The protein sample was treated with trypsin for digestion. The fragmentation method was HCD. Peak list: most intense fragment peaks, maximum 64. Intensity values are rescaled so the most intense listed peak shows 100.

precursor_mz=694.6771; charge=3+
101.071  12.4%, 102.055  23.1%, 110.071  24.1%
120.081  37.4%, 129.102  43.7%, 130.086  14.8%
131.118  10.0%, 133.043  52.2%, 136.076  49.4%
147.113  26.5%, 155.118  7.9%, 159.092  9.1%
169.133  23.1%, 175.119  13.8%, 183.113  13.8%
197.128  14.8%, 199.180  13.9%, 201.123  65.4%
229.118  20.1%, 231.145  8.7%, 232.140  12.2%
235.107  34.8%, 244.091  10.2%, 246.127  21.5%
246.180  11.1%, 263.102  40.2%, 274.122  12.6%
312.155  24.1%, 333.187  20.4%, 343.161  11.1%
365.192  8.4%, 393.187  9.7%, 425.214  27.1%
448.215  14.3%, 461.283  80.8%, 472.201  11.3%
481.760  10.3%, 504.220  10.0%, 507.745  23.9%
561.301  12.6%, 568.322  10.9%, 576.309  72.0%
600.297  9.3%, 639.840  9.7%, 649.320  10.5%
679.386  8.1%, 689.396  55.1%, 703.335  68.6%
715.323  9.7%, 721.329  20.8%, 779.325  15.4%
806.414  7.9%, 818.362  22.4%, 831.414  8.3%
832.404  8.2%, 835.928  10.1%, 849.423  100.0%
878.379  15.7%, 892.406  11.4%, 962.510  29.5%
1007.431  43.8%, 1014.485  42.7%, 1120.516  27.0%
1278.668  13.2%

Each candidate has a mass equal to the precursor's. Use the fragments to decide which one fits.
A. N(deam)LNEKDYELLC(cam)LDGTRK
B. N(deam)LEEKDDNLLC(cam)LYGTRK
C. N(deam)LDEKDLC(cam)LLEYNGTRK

A
A count of matched b and y ions gives 18 for A, 4 for B and 4 for C.

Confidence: 0.98
Peak identities:
y7	849.423
y4	461.283
y5	576.309
a2	201.123
y6	689.396
imm. C(cam)	133.043
imm. Y	136.076
b8	1007.431
y1-H2O	129.102
y8	962.510
y7(2+)	425.214
b9	1120.516
y1	147.113
imm. E	102.055
internal LC(cam)-CO	246.127
b2	229.118
b7	878.379
y1-NH3	130.086
internal LC(cam)	274.122
b4	472.201
b3	343.161
y8(2+)	481.760
internal NE	244.091
b8(2+)	504.220
b6	715.323
b5	600.297
y4(2+)	231.145
y7-H2O	831.414
y7-NH3	832.404